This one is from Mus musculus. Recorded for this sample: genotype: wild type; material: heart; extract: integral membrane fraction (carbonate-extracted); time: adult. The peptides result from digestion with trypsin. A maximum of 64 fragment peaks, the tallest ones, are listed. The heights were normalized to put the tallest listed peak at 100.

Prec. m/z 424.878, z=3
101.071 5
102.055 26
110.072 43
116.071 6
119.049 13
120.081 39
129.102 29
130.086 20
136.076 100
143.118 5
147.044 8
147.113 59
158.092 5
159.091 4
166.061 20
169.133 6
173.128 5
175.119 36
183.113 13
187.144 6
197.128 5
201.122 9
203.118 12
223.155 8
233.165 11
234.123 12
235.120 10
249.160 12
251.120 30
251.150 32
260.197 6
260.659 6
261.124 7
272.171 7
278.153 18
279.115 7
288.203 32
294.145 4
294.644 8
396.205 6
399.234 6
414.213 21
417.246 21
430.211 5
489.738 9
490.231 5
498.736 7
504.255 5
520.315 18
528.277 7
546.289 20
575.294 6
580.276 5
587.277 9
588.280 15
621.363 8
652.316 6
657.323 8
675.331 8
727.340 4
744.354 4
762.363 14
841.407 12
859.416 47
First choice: YIHPSEEELR 0.99
Modifications: none; Elemental formula: C56H85N15O19; Cleavages seen: 8 of 9; Organism: Mus musculus; Measured neutral mass: 1271.612 Da; Stretches of unproven order: Y1-I2
Annotated peaks:
101.071 5 none
102.055 26 imm(E)
110.072 43 imm(H)
116.071 6 none
119.049 13 none
120.081 39 none
129.102 29 none
130.086 20 none
136.076 100 imm(Y)
143.118 5 none
147.044 8 none
147.113 59 none
158.092 5 y(1)-NH3+
159.091 4 none
166.061 20 none
169.133 6 none
173.128 5 none
175.119 36 y(1)+
183.113 13 none
187.144 6 none
197.128 5 none
201.122 9 none
203.118 12 none
223.155 8 int. IH-CO
233.165 11 none
234.123 12 none
235.120 10 int. HP
249.160 12 a(2)+
251.120 30 none
251.150 32 int. IH
260.197 6 none
260.659 6 none
261.124 7 none
272.171 7 none
278.153 18 none
279.115 7 none
288.203 32 y(2)+
294.145 4 none
294.644 8 none
396.205 6 b(3)-H2O+
399.234 6 y(3)-H2O+
414.213 21 b(3)+
417.246 21 y(3)+
430.211 5 y(7)++
489.738 9 y(8)-H2O++
490.231 5 y(8)-NH3++
498.736 7 y(8)++
504.255 5 none
520.315 18 none
528.277 7 y(4)-H2O+
546.289 20 y(4)+
575.294 6 none
580.276 5 none
587.277 9 none
588.280 15 none
621.363 8 none
652.316 6 none
657.323 8 y(5)-H2O+
675.331 8 y(5)+
727.340 4 b(6)+
744.354 4 y(6)-H2O+
762.363 14 y(6)+
841.407 12 y(7)-H2O+
859.416 47 y(7)+